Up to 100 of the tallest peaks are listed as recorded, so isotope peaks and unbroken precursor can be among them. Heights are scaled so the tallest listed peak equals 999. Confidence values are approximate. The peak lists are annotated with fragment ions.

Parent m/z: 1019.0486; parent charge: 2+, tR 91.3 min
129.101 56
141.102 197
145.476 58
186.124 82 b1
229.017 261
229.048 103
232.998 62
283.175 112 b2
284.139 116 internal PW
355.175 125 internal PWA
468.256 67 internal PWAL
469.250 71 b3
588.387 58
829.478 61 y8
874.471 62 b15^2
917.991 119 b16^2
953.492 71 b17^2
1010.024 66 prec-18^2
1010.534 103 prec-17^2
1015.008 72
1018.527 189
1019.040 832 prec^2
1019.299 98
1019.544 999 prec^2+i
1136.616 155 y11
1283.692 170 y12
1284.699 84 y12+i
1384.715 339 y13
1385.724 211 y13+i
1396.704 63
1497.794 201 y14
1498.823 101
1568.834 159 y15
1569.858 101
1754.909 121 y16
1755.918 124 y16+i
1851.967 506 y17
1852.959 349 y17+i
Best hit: [Carbamidomethyl]-KPWALTFSYGRALQASAL
Confidence in the match: medium
Other possibilities: K[Carbamidomethyl]PWALTFSYGRALQASAL (very low)
Localization is not certain.
Protein match: Fructose-bisphosphate aldolase A (ALDOA, P04075)

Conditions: The sample analysed here came from Homo sapiens. Sample conditions: material: frontal cortex; clinical group: Alzheimer's disease. Enzyme used for proteolysis: Lys-N. Mass spectrometer Orbitrap Eclipse, fragmentation HCD.